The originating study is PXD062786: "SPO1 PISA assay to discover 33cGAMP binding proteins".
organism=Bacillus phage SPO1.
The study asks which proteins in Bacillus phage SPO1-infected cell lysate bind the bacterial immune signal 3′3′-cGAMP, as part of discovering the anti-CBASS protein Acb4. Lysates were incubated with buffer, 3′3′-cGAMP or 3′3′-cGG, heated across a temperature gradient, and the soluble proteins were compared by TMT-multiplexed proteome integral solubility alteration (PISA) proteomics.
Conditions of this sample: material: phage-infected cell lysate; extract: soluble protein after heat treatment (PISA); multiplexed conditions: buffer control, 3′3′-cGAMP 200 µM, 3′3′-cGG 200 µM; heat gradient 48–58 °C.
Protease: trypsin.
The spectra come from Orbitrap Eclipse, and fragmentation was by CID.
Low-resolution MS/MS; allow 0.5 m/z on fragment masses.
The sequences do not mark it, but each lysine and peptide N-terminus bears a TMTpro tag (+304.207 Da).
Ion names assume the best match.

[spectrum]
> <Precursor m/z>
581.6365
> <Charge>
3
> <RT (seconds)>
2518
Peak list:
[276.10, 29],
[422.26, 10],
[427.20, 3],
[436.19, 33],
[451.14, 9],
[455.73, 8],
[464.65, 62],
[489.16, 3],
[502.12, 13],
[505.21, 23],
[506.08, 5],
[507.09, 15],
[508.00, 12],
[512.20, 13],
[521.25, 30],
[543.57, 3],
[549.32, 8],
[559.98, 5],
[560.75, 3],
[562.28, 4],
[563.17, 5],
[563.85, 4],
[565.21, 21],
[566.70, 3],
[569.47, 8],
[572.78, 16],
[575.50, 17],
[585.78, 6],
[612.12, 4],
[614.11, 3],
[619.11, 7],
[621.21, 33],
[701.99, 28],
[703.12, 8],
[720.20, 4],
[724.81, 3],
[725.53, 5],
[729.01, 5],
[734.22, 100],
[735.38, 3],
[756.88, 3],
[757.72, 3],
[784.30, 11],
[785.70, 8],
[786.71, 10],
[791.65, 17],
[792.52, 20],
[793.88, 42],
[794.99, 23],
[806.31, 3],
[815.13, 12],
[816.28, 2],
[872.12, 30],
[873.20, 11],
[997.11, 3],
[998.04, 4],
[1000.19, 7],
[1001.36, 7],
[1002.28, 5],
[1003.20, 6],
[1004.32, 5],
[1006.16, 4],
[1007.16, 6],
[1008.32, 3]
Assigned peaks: 276.10 y2 | 502.12 y4 | 701.99 y6 | 815.13 y7 | 872.12 y8 | 505.21 y9(2+) | 464.65 b6(2+) | 521.25 b7(2+) | 585.78 b8(2+) | 621.21 b9(2+) | 512.20 b7-18(2+) | 734.22 b4 or b11(2+) | 575.50 parent-18(3+) | 703.12 y6 M+1 | 816.28 y7 M+1 | 873.20 y8 M+1
Proposed sequence: NSIDHGIEAPETR (almost certain)
Mods: only the fixed ones
Calculated monoisotopic mass: 1741.8920 Da
Share of listed intensity explained: 51%
Bonds covered: 7 of 12
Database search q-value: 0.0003
Stretches of unproven order: N1-D4, P10-E11, T12-R13